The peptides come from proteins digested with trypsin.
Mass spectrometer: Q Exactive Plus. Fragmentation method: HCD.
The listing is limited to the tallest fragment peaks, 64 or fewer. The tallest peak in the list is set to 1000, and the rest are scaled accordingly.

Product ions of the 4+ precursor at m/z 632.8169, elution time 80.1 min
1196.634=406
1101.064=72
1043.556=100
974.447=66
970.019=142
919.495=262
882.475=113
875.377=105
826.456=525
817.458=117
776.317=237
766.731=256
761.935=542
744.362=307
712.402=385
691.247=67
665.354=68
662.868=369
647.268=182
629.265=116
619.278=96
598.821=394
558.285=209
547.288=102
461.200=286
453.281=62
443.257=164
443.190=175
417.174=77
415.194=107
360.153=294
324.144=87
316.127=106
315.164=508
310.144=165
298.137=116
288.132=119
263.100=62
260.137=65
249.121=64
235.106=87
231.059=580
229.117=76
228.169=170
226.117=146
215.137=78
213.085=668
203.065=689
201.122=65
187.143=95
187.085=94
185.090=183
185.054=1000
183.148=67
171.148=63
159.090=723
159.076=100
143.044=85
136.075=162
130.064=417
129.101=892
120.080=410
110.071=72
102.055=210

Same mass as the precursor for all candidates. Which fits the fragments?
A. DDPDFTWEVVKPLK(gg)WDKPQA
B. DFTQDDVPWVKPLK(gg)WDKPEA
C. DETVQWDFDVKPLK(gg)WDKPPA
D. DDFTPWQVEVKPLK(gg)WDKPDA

Option A. Per candidate, the matched b and y ions number 17 for A, 1 for B, 0 for C and 2 for D.

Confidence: 99%
Ions assigned:
ion	m/z
imm W	159.090
a2	203.065
int DP	213.085
b2	231.059
y12 2+	761.935
y13 2+	826.456
y3	315.164
imm F	120.080
y9	1196.634
y9 2+	598.821
y11 2+	712.402
y10 2+	662.868
y6	744.362
int PDF	360.153
int PDFT	461.200
y14 2+	919.495
y18 3+	766.731
int PDFTWE	776.317
imm E	102.055
y5	558.285
int DP-CO	185.090
int VK	228.169
y4	443.257
int PQ	226.117
y15 2+	970.019
int TW	288.132
y13-H2O 2+	817.458
y3-NH3	298.137
int PLK(gg)WDK	882.475
int WEV	415.194
int WE	316.127
y16 2+	1043.556
int DF-CO	235.106
int TWE	417.174
int EV	229.117
y17 2+	1101.064
b6	691.247
int TW-CO	260.137
int EV-CO	201.122
int FT	249.121
int PLK(gg)	453.281
int DF	263.100